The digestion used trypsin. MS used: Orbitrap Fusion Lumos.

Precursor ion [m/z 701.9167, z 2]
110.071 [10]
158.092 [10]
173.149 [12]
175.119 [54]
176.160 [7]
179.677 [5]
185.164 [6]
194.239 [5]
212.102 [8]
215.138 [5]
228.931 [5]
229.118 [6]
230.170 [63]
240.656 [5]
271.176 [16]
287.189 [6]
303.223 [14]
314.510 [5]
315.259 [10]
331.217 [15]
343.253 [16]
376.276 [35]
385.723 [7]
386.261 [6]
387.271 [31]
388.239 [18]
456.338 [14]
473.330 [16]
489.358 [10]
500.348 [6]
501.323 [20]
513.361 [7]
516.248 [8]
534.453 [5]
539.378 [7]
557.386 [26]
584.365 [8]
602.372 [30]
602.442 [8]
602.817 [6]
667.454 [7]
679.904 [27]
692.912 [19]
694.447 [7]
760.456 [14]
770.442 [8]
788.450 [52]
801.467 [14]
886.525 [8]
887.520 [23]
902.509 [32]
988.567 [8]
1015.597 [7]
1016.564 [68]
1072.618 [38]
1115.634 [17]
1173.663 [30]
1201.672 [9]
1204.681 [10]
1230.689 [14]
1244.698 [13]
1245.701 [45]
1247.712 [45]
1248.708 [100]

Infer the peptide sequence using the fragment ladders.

Precursor m/z = 701.9167, charge = 2+, neutral mass = 1401.819 Da.

Here is the y series, read from the C-terminus and starting from water plus a proton (19.018):
y1 175.119: +156.101 = R
y3 387.271: +212.152 = a gap, perhaps L/I + V
y? 801.467: +414.196 = a gap that this step does not resolve
y? 902.509: +101.042 = T
y? 1015.597: +113.088 = L/I
y? 1072.618: +57.021 = G
Subtract the last y ion from the whole peptide (MH+): 330.21 = T with the terminal +229.16

b fragments, read from the N-terminus, starting with one proton (1.007):
b1 331.217: +330.210 = T with the terminal +229.16
b2 388.239: +57.022 = G
b3 501.323: +113.084 = L/I
b4 602.372: +101.049 = T
b5 788.450: +186.078 = W
b6 887.520: +99.070 = V
b7 1016.564: +129.044 = E
b8 1115.634: +99.070 = V
The whole peptide (MH+ - H2O) lies 269.18 above the last b ion, matching a gap, perhaps L/I + R

From b 1115.634, y 175.119 and the neutral mass: 113.08 = L/I

[+229.1629]-TGITWVEVLR is the matched peptide, and its calculated mass is 1401.818 Da. The mass differences alone cannot distinguish L from I.

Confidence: confident, 99%
Ion assignments: 158.092 [y1-NH3], 175.119 [y1], 215.138 [internal IT], 229.118 [internal VE], 230.170 [cleaved tag], 271.176 [y2-NH3], 303.223 [a1], 331.217 [b1], 387.271 [y3], 388.239 [b2], 473.330 [a3], 501.323 [b3], 516.248 [internal TWVE], 584.365 [b4-H2O], 602.372 [b4], 692.912 [p-H2O²⁺], 760.456 [a5], 770.442 [b5-H2O], 788.450 [b5], 801.467 [y6], 887.520 [b6], 902.509 [y7], 988.567 [a7], 1015.597 [y8], 1016.564 [b7], 1072.618 [y9], 1115.634 [b8]